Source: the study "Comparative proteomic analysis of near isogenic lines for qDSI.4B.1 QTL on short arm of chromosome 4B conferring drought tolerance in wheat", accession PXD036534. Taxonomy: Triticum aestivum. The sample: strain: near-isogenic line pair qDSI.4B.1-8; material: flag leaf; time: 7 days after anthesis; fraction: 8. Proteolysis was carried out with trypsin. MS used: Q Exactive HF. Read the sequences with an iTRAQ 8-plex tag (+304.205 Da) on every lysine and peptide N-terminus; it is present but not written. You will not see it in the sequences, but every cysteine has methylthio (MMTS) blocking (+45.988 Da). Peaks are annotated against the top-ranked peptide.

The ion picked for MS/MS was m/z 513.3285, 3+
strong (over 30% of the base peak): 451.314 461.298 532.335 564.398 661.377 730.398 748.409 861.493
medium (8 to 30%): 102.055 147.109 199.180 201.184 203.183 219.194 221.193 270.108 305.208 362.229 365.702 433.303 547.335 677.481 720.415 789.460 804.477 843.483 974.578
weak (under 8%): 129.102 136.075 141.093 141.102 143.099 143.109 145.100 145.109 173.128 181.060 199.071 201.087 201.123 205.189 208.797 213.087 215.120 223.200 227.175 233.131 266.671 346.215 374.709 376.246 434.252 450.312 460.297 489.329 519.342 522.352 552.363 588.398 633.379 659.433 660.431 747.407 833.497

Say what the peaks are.
y1+ = 451.31 | y2+ = 564.40 | y3+ = 677.48 | b1+ = 362.23 | b2+ = 461.30 | b3+ = 532.34 | b4+ = 661.38 | b5+ = 748.41 | b6+ = 861.49 | b7+ = 974.58 | b5-H2O+ = 730.40 | b6-H2O+ = 843.48 | a2+ = 433.30 | a4+ = 633.38 | a5+ = 720.42 | a6+ = 833.50 | internal SI-CO = 173.13 | internal IL-CO = 199.18 | internal AE = 201.09 | internal SI = 201.12 | internal IL = 227.18 | Imm-E = 102.06 | cleaved tag = 305.21

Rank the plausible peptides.
GVAESILLK, probability 99%

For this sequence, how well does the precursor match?
That is an error of -4.1 ppm, since the calculated m/z is 513.3306.